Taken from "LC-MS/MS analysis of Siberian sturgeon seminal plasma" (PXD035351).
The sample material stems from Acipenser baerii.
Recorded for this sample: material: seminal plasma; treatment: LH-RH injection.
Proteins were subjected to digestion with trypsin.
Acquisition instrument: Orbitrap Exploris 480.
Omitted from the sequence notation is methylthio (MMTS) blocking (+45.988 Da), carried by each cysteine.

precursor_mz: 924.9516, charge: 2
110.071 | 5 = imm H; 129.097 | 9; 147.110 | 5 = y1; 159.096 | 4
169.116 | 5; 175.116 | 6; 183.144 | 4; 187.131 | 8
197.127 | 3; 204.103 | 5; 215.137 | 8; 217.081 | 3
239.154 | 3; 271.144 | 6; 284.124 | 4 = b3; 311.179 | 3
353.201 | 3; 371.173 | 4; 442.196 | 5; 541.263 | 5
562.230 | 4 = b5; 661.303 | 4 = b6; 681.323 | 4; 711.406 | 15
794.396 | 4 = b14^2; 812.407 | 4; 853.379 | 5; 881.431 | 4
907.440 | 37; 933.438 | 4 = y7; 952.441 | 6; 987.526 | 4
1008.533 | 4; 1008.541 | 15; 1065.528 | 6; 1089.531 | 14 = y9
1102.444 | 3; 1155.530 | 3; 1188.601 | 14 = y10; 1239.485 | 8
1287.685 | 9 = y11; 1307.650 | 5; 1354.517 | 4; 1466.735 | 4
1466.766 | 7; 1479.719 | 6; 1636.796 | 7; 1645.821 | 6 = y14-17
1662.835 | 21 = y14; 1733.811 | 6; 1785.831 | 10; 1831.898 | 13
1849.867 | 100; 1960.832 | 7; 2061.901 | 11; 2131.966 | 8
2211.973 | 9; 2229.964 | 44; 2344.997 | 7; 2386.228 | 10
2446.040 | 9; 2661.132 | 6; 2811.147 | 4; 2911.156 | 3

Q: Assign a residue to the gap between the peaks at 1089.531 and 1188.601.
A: The residue matching the gap of 99.070 is valine (V), residue mass 99.068.

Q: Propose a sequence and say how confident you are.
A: DAPMFVVGVNHEKYDK (99%)

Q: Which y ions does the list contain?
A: y1, y7, y9, y10, y11 and y14.

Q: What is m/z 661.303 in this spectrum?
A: m/z 661.303, ion b6, the first 6 residues (DAPMFV), charge 1+.

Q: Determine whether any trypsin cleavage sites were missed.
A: Yes: after K13 (1 in all).

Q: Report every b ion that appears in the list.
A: b3, b5, b6 and b14.